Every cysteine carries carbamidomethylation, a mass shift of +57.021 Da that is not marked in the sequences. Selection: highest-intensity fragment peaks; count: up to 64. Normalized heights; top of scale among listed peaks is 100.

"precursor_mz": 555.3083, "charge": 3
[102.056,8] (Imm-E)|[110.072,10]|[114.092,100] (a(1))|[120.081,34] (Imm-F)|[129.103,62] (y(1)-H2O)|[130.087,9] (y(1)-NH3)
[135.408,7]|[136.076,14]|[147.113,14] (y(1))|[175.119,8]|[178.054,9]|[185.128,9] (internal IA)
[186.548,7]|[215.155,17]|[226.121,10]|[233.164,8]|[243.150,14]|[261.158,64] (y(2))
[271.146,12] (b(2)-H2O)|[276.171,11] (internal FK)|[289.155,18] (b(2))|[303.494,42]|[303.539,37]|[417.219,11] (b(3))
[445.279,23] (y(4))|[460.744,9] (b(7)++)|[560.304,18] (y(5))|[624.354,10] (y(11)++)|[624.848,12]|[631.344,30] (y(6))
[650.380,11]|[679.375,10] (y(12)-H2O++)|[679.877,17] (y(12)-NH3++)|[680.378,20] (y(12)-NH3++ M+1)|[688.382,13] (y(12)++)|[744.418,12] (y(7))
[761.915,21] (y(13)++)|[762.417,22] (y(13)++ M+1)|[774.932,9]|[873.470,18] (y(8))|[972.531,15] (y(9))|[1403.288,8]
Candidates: {"[+42.0106]-VFQFKVEIADALNK": "good"}
Mods: acetylation on the N-terminus; Elemental formula: C78H122N18O22; Precursor error: +3.0 ppm; Bond coverage: 11 of 13; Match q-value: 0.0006; From protein: Extracellular solute-binding protein (KB449_26640, A0ABT6TP79); Location: 62-75; Observed mass: 1662.903 Da; Order not fixed by the main ion series: F4-K5, A11-L12

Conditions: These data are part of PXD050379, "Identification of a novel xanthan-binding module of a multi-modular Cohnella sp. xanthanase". This one is from Cohnella sp. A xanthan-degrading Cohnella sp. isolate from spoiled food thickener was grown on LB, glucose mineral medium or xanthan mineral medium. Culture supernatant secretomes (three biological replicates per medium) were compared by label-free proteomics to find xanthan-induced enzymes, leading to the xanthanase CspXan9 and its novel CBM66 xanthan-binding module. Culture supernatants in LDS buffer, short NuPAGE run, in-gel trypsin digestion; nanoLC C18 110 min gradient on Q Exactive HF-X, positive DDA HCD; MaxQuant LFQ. The sample: strain: 56 VKM B-36720; genome: JAZDQE000000000; material: culture supernatant (secretome); extract: in-gel tryptic digest. Peptides were generated by digestion with trypsin. The peptide ions were fragmented by HCD.